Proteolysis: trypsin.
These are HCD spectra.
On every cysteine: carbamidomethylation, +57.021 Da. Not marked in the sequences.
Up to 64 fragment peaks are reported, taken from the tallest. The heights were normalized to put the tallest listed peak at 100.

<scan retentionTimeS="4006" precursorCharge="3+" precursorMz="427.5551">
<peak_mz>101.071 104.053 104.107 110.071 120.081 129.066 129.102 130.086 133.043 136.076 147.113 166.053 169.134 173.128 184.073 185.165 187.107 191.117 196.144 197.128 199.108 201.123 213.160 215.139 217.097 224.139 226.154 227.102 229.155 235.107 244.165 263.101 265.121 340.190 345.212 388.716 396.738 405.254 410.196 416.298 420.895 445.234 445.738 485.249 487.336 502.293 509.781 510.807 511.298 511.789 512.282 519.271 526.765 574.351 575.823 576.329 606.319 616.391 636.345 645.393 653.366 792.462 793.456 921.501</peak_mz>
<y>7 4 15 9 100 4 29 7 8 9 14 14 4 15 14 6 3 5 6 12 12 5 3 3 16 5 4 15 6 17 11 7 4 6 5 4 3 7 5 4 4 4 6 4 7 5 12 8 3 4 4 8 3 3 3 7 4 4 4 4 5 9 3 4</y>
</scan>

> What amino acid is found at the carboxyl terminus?
Residue: lysine (K).

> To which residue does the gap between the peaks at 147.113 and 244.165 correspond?
The gap comes to 97.052. The residue that fits is proline (P), residue mass 97.053.

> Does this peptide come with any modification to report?
Modifications to report: none.

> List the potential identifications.
FDPEFTAKTPK (confidence 0.99)

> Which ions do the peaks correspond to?
- 120.08: immonium F
- 129.10: y1-H2O
- 130.09: y1-NH3
- 147.11: y1
- 226.15: y2-H2O
- 235.11: a2
- 244.17: y2
- 263.10: b2
- 340.19: y9+++
- 345.21: y3
- 396.74: y7++
- 509.78: y9++
- 645.39: y6
- 792.46: y7
- 921.50: y8